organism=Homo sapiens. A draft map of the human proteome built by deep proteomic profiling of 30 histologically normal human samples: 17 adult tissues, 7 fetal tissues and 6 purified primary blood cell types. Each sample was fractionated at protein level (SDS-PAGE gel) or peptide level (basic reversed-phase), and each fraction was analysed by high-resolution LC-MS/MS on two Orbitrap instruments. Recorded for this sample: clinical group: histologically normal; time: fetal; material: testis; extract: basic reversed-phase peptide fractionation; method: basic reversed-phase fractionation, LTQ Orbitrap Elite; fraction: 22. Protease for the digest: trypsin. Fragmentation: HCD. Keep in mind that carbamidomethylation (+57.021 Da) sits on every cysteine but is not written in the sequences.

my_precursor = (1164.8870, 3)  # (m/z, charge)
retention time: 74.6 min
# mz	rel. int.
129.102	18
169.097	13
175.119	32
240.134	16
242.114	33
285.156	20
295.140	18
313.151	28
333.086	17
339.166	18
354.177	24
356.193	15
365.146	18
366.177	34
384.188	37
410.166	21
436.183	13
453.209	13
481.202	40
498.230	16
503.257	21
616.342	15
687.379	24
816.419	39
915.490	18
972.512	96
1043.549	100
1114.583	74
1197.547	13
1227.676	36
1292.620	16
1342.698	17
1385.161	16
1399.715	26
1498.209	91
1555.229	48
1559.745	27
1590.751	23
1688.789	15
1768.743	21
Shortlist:
1) SGPAANPEWMRPFSYLECGDLAAGVEALAQER [high, 99%]
Formula: C152H230N42O49S2 | Monoisotopic mass: 3491.6238 Da | Matched intensity: 88% | Backbone bonds with an ion: 20 of 31 | Source protein: L-fucose kinase (FCSK, Q8N0W3) | Species: Homo sapiens | Order not shown by the fragments: S1-P3, P7-E8, W9-R11, P12-L16, A29-E31
Peaks accounted for:
PA internal 169.10
y1 175.12
PAA internal 240.13
b3 242.11
a4 285.16
b4-18 295.14
b4 313.15
CGD internal 333.09
PAAN internal 354.18
a5 356.19
b5-18 366.18
b5 384.19
b6-17 481.20
b6 498.23
y4 503.26
y5 616.34
y6 687.38
y7 816.42
y8 915.49
y9 972.51
y10 1043.55
y11 1114.58
b11 1197.55
y12 1227.68
y13 1342.70
y24(2+) 1385.16
y14 1399.72
y26(2+) 1498.21
y27(2+) 1555.23
y15 1559.75
y28(2+) 1590.75
y16 1688.79